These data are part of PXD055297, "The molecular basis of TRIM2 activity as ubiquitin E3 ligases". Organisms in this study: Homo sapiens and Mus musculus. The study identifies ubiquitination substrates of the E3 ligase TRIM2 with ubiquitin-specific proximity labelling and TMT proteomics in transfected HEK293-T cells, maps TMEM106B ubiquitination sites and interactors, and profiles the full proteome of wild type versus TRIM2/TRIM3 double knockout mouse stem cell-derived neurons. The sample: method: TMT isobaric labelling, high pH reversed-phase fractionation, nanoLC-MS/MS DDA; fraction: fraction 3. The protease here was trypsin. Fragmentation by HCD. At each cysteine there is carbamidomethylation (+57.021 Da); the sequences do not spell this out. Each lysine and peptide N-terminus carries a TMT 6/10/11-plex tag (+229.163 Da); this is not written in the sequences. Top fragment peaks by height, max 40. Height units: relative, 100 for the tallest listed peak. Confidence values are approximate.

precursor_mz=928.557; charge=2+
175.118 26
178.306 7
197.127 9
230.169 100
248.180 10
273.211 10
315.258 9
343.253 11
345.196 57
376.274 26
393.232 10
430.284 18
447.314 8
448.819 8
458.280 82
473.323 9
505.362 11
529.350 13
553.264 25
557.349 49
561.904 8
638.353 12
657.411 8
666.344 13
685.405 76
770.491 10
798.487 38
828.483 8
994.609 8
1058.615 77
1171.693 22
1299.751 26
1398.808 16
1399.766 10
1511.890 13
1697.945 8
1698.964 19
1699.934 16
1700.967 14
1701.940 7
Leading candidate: DLVQLPVVTSSTIVR (0.99)
Modified residues: only the fixed ones
Formula: C80[13C]4H147N20[15N]O25
Monoisotopic mass: 1855.0982 Da
Observed mass: 1855.099 Da
Order not fixed by the main ion series: P6-V7, V8-V14
Marked peaks:
* 175.118 = y1
* 197.127 = int. PV
* 230.169 = cleaved tag
* 345.196 = b1
* 430.284 = a2
* 458.280 = b2
* 529.350 = a3
* 557.349 = b3
* 657.411 = a4
* 685.405 = b4
* 770.491 = a5
* 798.487 = b5
* 994.609 = b7
* 1058.615 = y10
* 1171.693 = y11
* 1299.751 = y12
* 1398.808 = y13
* 1511.890 = y14